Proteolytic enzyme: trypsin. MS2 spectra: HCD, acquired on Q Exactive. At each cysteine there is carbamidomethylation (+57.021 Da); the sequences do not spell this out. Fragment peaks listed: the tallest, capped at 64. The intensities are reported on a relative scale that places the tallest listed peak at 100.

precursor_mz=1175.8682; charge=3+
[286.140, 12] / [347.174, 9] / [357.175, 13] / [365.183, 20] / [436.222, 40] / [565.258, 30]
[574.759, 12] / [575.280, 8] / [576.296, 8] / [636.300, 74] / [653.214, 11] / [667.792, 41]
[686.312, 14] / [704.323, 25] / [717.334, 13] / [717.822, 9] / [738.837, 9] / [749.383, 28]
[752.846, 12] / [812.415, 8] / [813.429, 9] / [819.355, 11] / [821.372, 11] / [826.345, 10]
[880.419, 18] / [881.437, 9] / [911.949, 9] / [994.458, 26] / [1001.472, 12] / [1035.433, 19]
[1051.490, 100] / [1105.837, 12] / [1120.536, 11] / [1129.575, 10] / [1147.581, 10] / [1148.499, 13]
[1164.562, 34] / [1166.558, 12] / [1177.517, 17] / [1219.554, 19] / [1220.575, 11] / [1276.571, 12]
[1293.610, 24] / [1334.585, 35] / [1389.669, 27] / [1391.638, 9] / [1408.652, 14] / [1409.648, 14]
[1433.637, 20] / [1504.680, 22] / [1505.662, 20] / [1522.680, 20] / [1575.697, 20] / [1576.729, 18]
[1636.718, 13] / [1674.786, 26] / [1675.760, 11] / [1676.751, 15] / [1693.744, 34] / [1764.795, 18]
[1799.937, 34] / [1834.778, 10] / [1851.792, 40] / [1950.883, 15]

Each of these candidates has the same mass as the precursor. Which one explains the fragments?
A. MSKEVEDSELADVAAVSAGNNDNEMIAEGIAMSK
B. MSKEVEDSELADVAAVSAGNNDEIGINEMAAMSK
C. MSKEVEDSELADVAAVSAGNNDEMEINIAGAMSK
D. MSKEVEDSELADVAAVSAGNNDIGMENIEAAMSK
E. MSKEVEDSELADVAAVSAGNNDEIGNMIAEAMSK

Selected: E, MSKEVEDSELADVAAVSAGNNDEIGNMIAEAMSK. Matched b and y ions by option: 26 for A, 29 for B, 27 for C, 28 for D and 33 for E.

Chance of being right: 0.99
Identified fragments:
| m/z | ion |
|---|---|
| 1051.490 | y10 |
| 636.300 | y6 |
| 667.792 | b12++ |
| 436.222 | y4 |
| 1851.792 | y18 |
| 1334.585 | b12 |
| 1164.562 | y11 |
| 1693.744 | y16 |
| 565.258 | y5 |
| 749.383 | y7 |
| 994.458 | y9 |
| 1674.786 | b16 |
| 704.323 | b6 |
| 1293.610 | y12 |
| 1504.680 | b14 |
| 365.183 | y3 |
| 1575.697 | b15 |
| 1505.662 | y14-NH3 |
| 1522.680 | y14 |
| 1433.637 | b13 |
| 1219.554 | b11 |
| 1035.433 | b9 |
| 880.419 | y8 |
| 1764.795 | y17 |
| 1950.883 | y19 |
| 1676.751 | y16-NH3 |
| 1409.648 | y13 M+1 |
| 686.312 | b6-H2O |
| 1408.652 | y13 |
| 1636.718 | y15 |
| 357.175 | internal ADVA |
| 717.334 | b13++ |
| 1148.499 | b10 |
| 1276.571 | y12-NH3 |
| 752.846 | b14++ |
| 574.759 | b10++ |
| 286.140 | internal ADV |
| 819.355 | b7 |
| 1675.760 | y16-H2O |
| 1834.778 | y18-NH3 |
| 1391.638 | y13-NH3 |
| 347.174 | b3 |
| 575.280 | b5 |